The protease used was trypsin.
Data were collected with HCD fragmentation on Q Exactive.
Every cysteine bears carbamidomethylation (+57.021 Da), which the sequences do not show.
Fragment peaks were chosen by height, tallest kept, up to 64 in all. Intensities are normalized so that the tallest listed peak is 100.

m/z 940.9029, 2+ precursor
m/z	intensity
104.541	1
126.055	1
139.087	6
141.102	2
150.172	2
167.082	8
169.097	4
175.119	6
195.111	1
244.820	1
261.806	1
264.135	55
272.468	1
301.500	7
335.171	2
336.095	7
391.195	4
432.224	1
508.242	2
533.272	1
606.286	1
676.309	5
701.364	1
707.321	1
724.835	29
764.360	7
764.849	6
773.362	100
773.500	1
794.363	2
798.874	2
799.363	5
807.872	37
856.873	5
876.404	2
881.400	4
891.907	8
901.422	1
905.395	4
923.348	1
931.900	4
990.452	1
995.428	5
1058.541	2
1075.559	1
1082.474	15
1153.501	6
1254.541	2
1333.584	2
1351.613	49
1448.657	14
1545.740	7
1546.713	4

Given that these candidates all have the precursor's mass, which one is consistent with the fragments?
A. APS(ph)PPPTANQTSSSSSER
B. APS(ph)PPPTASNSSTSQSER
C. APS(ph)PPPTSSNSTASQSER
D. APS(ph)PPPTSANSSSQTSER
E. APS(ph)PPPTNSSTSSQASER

The answer is B, APS(ph)PPPTASNSSTSQSER. Matched b and y ions: 15 for A, 20 for B, 15 for C, 18 for D and 15 for E.

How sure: high
Fragment matches:
141.102 a2
169.097 b2
175.119 y1
195.111 internal PP
335.171 b4-H3PO4
336.095 b3
391.195 y3
432.224 b5-H3PO4
606.286 y5
676.309 y13^2
701.364 b8-H3PO4
707.321 y6
724.835 y14^2
764.360 y15-H2O^2
764.849 y15-NH3^2
773.362 y15^2
794.363 y7
807.872 y16-H3PO4^2
856.873 y16^2
881.400 y8
891.907 p-H3PO4^2
905.395 y17^2
931.900 p-H2O^2
995.428 y9
1082.474 y10
1153.501 y11
1254.541 y12
1333.584 y13-H2O
1351.613 y13
1448.657 y14
1545.740 y15